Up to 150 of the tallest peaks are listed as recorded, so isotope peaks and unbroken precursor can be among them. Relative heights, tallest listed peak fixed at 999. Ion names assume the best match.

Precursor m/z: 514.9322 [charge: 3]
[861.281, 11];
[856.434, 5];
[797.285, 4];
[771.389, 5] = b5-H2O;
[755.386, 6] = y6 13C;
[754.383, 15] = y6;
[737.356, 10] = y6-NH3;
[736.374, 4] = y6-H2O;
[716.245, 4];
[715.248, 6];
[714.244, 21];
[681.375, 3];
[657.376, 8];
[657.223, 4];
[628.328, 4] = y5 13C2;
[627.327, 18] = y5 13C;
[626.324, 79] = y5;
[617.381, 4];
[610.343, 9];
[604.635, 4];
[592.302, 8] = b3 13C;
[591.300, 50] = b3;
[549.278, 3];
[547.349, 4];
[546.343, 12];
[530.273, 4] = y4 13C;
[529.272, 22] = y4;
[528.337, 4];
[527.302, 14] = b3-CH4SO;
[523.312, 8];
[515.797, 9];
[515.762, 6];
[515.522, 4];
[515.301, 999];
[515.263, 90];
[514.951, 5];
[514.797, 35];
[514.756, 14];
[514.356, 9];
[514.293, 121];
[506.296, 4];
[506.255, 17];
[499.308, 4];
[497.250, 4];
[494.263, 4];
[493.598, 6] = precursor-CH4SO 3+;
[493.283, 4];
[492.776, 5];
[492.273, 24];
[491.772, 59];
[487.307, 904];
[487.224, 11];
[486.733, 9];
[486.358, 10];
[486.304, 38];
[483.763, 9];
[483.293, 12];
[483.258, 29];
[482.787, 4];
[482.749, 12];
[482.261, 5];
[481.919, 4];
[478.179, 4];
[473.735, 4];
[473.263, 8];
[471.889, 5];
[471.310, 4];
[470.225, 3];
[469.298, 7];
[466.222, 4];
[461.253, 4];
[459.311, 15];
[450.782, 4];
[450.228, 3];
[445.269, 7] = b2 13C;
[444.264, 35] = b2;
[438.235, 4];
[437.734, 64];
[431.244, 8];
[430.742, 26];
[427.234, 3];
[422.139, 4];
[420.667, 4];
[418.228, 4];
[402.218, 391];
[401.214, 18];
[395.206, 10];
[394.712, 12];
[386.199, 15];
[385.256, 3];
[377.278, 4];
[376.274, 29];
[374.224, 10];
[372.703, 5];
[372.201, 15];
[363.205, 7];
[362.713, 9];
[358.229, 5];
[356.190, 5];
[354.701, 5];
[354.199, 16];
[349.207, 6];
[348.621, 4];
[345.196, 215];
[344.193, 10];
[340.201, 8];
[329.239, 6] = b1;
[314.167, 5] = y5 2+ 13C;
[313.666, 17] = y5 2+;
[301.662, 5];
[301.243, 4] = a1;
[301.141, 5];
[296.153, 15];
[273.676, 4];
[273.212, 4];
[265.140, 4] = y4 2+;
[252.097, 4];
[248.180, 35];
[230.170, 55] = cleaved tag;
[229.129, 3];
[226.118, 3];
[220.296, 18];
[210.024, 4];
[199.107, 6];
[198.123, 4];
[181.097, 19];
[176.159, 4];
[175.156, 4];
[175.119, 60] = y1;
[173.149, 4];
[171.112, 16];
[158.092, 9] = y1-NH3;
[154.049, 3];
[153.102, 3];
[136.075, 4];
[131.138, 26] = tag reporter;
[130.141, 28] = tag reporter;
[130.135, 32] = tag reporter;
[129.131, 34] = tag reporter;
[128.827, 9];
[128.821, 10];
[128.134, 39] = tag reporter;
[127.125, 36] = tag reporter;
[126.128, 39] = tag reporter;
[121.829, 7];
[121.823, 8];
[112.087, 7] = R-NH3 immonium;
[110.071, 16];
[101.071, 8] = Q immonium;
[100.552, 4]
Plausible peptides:
* (+229.16)-VDM(+15.99)PTQPPQER - highly likely, 90%
PTMs: a TMT 6/10/11-plex tag on the N-terminus and oxidation on M3 | Chemical formula: C62[13C]4H108N17[15N]O22S | Theoretical neutral mass: 1541.7711 Da | Precursor error: +2.4 ppm | Explained intensity: 16% | Bond coverage: 7 of 10 | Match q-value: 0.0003 | Protein match: Glutamate synthase (NADPH), homotetrameric (gltA, A0A6P1ZBI1) | Order not fixed by the main ion series: P4-T5, P8-E10

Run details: Sample origin: Oceanidesulfovibrio marinus. Recorded for this sample: run type: fraction series; strain: CS1; material: cells. Digested with trypsin. Peptides were fragmented with HCD and the spectra were recorded on Q Exactive Plus.